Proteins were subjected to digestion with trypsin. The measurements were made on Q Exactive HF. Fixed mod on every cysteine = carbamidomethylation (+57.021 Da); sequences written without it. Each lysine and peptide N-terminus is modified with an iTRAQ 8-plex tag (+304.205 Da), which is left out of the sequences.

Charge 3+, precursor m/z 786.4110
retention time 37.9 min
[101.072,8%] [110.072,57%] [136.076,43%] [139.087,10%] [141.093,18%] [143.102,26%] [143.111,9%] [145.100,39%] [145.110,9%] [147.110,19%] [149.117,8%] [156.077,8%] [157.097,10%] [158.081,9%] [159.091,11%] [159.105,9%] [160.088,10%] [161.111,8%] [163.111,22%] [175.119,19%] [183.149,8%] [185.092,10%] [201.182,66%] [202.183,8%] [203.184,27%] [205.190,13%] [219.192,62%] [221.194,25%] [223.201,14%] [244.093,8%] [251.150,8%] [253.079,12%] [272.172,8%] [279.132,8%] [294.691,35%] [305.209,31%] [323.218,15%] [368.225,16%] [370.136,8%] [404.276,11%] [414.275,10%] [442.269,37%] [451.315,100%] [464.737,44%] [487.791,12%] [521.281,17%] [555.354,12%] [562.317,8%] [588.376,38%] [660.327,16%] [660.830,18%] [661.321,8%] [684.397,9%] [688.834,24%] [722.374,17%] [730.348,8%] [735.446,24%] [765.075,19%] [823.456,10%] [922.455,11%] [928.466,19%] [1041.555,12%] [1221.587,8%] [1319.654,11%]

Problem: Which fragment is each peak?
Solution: y1 = 451.315, y2 = 588.376, y2++ = 294.691, y3 = 735.446, y3++ = 368.225, b1 = 442.269, b2 = 555.354, b3 = 684.397, b5 = 928.466, b5++ = 464.737, b6 = 1041.555, b6++ = 521.281, b8++ = 660.327, b9++ = 688.834, a1 = 414.275, parent-CH4SO+++ = 765.075, imm(H) = 110.072, imm(Y) = 136.076, b8++ 13C = 660.830

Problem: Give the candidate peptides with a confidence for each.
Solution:
  HIEEDLYDGM[+15.9949]VFHK - confident, 99%

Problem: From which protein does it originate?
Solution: Beta-parvin (C7M84_000627, A0A423TVY6), residues 218 to 231; it is shared, with other genes numbering 1.

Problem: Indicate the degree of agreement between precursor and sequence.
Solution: The error is +5.5 ppm relative to the theoretical m/z of 786.4067.